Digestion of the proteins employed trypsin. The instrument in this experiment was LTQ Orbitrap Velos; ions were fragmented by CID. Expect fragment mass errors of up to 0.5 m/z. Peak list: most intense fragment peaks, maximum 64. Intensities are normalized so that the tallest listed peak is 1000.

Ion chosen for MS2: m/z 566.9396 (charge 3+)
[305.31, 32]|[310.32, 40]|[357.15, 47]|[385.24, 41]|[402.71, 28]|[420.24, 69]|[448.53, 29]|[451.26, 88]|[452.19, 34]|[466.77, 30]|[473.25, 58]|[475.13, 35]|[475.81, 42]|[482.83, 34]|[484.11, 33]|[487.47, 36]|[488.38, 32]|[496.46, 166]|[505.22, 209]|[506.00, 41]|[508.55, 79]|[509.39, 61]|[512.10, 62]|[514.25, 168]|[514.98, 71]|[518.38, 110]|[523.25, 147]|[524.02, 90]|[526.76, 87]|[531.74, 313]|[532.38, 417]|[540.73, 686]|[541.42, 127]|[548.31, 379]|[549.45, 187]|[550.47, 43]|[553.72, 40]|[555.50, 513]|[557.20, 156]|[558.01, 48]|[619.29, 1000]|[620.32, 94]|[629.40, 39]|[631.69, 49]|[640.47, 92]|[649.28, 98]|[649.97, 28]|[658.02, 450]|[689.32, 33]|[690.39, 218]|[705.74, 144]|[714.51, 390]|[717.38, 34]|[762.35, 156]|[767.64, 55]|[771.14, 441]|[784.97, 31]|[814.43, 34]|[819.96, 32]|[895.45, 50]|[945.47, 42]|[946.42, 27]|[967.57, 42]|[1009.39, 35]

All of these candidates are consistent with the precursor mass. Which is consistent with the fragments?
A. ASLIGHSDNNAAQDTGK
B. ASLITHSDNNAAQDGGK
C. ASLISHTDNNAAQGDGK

A
Tally of matched b and y ions: 19 for A, 6 for B and 8 for C.

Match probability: 99%
Fragment ions: 619.29: y6 | 540.73: b11(2+) | 658.02: y13(2+) | 771.14: y15(2+) | 714.51: y14(2+) | 548.31: y5 | 531.74: b11-18(2+) | 690.39: y7 | 505.22: b10(2+) | 496.46: b10-18(2+) | 762.35: y15-17(2+) or y15-18(2+) | 620.32: y6 isotope | 640.47: b13(2+) | 420.24: y4 | 895.45: b9 | 385.24: b4 | 629.40: y12(2+) | 1009.39: b10 | 814.43: y16(2+) | 305.31: y3 | 402.71: y8(2+)